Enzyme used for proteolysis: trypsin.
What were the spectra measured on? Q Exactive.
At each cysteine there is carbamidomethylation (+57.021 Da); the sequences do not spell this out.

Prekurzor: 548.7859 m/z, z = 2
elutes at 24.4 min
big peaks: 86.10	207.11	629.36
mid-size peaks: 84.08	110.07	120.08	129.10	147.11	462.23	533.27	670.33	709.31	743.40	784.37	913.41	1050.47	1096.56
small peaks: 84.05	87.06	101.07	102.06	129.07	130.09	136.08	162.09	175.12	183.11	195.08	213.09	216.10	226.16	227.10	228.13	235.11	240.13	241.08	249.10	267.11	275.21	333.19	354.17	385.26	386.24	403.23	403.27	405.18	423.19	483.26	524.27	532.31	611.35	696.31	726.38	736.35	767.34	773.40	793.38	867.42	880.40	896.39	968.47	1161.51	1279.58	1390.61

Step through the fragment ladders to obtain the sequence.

Precursor neutral mass is 1095.557 Da (m/z 548.7859, charge state 2+).

With water plus a proton (19.018) as the starting point, the y ladder from the C-terminus reads:
y1 147.11: +128.09 = K
y2 275.21: +128.10 = K
y3 403.27: +128.06 = Q
y4 532.31: +129.04 = E
y5 629.36: +97.05 = P
y6 743.40: +114.04 = N
Subtracting the last y ion from MH+: 353.16 = an unresolved gap

Starting from a proton (1.007), the b series reads from the N-terminus:
b ion 241.08: +240.07 = an unresolved gap
b ion 354.17: +113.09 = L/I

The steps fix {240.07}LNPEQKK, where a mass stands for residues that they leave open. Each L may be isoleucine.

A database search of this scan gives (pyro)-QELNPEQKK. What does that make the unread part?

240.07 = (pyro)-QE (calculated 240.075)
The peptide's calculated mass is 1095.556 Da.

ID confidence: 99%
Matched peaks: a1 84.05, immonium K-17 84.08, immonium L/I 86.10, immonium N 87.06, immonium Q 101.07, immonium E 102.06, y1-18 129.10, y1-17 130.09, y1 147.11, a2 213.09, b2 241.08, y2 275.21, b3 354.17, y3-18 385.26, y3-17 386.24, y3 403.27, PEQK internal 483.26, y4 532.31, y5-18 611.35, y5 629.36, y6-17 726.38, y6 743.40, precursor 1096.56